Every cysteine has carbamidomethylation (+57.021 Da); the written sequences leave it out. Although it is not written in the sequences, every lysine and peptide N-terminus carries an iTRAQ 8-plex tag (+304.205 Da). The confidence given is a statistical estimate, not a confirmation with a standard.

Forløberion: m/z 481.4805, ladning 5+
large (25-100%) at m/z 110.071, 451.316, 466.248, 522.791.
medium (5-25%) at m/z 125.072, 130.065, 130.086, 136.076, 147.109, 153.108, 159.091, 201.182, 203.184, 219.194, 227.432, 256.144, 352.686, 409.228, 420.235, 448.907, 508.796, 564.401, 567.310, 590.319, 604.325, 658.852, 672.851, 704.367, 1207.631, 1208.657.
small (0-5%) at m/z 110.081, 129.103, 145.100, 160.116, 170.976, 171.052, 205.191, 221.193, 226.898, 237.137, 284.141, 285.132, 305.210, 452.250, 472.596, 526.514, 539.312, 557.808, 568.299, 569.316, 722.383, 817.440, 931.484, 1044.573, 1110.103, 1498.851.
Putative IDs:
1. DFHINLYHVLPWLK	99%
Modifications: only the fixed ones | Theoretical neutral mass: 2402.3724 Da | Precursor mass error: -2.6 ppm | Explained intensity: 69% | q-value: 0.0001 | Precursor neutral mass: 2402.366 Da | Order not fixed by the main ion series: L10-W12
Ions assigned: immonium H = 110.071; b6²⁺ = 522.791; y1 = 451.316; b5²⁺ = 466.248; immonium W = 159.091; b8²⁺ = 672.851; b1 = 420.235; b7²⁺ = 604.325; b8³⁺ = 448.907; b7 = 1207.631; int(PW-CO) = 256.144; b3²⁺ = 352.686; immonium Y = 136.076; b3 = 704.367; b2 = 567.310; y2 = 564.401; b4²⁺ = 409.228; int(PW) = 284.141; b6 = 1044.573; b9²⁺ = 722.383; a2 = 539.312; cleaved tag = 305.210; b5 = 931.484; b4 = 817.440; int(FH) = 285.132

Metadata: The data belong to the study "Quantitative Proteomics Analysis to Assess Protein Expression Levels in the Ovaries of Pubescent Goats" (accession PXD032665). The sample is from Capra hircus. The proteins underwent trypsin digestion. The mass spectrometer was Q Exactive HF.